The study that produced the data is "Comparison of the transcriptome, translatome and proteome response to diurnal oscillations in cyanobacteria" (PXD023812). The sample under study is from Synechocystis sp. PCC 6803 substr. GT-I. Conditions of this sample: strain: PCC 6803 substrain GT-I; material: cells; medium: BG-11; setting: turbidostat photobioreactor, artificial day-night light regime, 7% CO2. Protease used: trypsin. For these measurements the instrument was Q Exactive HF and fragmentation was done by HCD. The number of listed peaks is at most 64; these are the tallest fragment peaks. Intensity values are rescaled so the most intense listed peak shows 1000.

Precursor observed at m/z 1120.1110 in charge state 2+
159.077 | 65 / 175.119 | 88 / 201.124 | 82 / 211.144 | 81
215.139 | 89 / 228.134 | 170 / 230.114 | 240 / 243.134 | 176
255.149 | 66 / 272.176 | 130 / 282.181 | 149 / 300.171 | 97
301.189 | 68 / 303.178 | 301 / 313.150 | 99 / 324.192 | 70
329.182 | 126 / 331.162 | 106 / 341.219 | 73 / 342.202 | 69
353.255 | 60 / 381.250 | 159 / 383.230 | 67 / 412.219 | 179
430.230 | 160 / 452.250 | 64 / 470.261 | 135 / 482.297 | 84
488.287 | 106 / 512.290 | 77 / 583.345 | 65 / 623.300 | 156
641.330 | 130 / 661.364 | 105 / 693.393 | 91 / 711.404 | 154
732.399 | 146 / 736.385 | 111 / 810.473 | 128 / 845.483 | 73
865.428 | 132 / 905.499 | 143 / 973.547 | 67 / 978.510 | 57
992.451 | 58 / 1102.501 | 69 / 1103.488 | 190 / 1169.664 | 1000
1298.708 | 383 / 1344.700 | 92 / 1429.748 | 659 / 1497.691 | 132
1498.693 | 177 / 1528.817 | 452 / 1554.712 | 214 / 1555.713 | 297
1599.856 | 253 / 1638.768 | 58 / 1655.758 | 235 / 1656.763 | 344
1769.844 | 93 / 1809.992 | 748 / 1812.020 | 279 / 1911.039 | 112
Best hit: TGAVTPLAVMEPVQLAGTTVQR
ID confidence: 99%
PTMs: none
Calculated mass: 2238.2042 Da
Mass error: +1.4 ppm
Share of listed intensity explained: 63%
Protein match: DNA ligase (ligA, P72588)
Residues: 333-354
Taxon: Synechocystis sp.
Precursor neutral mass: 2238.207 Da
Order not shown by the fragments: T1-G2, P6-L7, P12-V13, G17-V20
Marked peaks: 159.077 b2+, 175.119 y1+, 201.124 internal VT, 211.144 internal PL, 228.134 internal VQ, 230.114 b3+, 282.181 internal PLA, 301.189 a4+, 303.178 y2+, 329.182 b4+, 331.162 internal AGTT, 341.219 internal VQL, 381.250 internal PLAV, 383.230 internal TPLA, 412.219 b5-H2O+, 430.230 b5+, 512.290 internal PLAVM, 641.330 internal PLAVME, 661.364 y6+, 693.393 b8-H2O+, 711.404 b8+, 732.399 y7+, 810.473 b9+, 845.483 y8+, 905.499 y17++, 973.547 y9+, 1169.664 y11+, 1298.708 y12+, 1429.748 y13+, 1528.817 y14+, 1599.856 y15+, 1809.992 y17+, 1911.039 y18+